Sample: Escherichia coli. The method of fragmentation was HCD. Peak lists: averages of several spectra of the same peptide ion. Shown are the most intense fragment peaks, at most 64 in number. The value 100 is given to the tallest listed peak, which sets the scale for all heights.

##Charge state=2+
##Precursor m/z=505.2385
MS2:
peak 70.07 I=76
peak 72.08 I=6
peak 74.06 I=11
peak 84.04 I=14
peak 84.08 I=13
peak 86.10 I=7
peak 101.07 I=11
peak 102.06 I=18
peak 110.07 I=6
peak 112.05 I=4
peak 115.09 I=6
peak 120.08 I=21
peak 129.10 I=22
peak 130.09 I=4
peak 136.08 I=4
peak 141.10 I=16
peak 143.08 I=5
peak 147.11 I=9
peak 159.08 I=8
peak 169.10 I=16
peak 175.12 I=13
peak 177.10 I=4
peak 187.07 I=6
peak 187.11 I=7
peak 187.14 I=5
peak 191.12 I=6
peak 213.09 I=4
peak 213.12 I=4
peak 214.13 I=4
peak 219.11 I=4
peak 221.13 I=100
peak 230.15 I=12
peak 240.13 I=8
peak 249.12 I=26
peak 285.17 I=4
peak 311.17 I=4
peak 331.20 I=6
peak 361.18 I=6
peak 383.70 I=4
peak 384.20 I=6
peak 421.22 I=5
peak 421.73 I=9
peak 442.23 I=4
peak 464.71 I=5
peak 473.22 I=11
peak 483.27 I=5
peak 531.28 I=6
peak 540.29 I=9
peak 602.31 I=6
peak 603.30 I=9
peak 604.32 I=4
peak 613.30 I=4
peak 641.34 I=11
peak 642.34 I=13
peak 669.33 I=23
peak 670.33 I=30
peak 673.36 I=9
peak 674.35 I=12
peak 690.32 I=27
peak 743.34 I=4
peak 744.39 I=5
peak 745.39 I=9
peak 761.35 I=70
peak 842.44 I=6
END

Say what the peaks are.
{"175.12": "y1", "361.18": "y3", "690.32": "y6", "761.35": "y7", "249.12": "b2", "743.34": "y7-H2O", "74.06": "a1", "221.13": "a2", "84.04": "imm(E-H2O)", "101.07": "imm(Q)", "102.06": "imm(E)", "120.08": "imm(F)"}

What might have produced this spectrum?
TFASNQGER - confident

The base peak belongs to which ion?
m/z 221.13 is assigned as a2, that is, the first 2 residues (TF), charge 1+, minus CO.